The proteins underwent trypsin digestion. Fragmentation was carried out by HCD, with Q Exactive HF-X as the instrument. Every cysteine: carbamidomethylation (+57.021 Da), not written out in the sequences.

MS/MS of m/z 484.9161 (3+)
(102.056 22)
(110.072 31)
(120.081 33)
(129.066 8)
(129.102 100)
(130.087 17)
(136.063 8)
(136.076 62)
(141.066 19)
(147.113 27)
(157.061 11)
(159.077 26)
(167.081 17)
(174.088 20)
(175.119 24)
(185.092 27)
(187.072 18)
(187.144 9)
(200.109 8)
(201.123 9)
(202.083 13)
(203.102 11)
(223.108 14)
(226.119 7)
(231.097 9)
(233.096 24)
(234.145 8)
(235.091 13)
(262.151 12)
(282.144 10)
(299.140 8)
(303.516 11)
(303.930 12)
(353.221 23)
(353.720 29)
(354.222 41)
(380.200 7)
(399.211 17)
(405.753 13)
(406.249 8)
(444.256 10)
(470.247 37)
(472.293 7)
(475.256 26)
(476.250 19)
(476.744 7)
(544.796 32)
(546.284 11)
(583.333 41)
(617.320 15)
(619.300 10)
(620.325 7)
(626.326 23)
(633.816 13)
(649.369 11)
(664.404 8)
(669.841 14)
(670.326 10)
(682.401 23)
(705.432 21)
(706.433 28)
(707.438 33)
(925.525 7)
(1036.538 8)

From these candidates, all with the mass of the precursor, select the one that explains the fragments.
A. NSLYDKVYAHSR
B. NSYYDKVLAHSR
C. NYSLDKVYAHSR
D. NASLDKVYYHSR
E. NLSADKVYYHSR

Answer B: NSYYDKVLAHSR.

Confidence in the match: 99%
Fragment assignments: 110.072 = Imm-H; 136.076 = Imm-Y; 174.088 = a2; 175.119 = y1; 200.109 = y3²⁺; 202.083 = b2; 262.151 = y2; 399.211 = y3; 405.753 = y7²⁺; 470.247 = y4; 544.796 = y9²⁺; 583.333 = y5; 617.320 = y10-H2O²⁺; 626.326 = y10²⁺; 669.841 = y11²⁺; 682.401 = y6; 925.525 = y8